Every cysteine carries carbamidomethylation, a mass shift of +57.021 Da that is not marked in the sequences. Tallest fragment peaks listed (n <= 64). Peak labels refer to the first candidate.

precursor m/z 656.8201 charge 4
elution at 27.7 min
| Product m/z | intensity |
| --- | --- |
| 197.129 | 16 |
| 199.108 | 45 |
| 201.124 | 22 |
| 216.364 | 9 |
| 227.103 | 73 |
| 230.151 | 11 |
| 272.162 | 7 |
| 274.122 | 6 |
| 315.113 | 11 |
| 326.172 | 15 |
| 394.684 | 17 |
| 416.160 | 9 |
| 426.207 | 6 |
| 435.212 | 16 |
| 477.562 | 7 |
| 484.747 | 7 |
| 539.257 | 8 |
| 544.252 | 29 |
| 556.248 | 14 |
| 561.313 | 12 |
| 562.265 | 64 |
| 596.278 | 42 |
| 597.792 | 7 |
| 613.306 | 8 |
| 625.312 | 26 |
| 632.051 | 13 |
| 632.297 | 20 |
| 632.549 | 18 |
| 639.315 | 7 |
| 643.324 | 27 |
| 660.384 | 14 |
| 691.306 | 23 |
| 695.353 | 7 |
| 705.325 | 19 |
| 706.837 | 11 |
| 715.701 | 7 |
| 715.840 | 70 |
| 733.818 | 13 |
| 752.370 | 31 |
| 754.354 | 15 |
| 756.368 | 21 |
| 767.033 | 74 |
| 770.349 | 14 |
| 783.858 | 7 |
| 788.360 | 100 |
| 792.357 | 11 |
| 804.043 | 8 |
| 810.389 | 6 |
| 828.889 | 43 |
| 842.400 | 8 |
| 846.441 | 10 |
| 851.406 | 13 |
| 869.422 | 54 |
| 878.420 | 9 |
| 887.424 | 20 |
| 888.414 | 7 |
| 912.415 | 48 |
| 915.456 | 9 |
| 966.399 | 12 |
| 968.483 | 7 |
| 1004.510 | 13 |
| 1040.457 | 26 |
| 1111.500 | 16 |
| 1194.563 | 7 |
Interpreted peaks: b2 = 197.129, int PE-CO = 199.108, int PE = 227.103, y2-H2O = 230.151, int PGC = 315.113, b3 = 326.172, y7(2+) = 394.684, int PGCT = 416.160, y11(3+) = 426.207, b8(2+) = 435.212, y13(3+) = 477.562, b9(2+) = 484.747, y5-H2O = 544.252, y5 = 562.265, b11(2+) = 597.792, y23(4+) = 632.051, y23(4+) isotope = 632.297, y23(4+) 2nd isotope = 632.549, int PGCTKV = 643.324, y6 = 691.306, y13-H2O(2+) = 706.837, y13(2+) = 715.840, y21(3+) = 767.033, y7-H2O = 770.349, y7 = 788.360, y15(2+) = 828.889, y23(3+) = 842.400, b8-H2O = 851.406, b8 = 869.422, y16(2+) = 878.420, y8 = 887.424, b9 = 968.483
Candidate: VPEPGCTKVPEPGCTKVPEPGCTK, fairly high
Mods: only the fixed ones
Theoretical neutral mass: 2623.2444 Da
Precursor mass error: +2.6 ppm
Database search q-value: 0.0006
Order not fixed by the main ion series: P4-K8, P10-E11, P12-G13, C14-K16, P20-K24

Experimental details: Proteolysis was carried out with trypsin. Acquisition instrument: Q Exactive HF.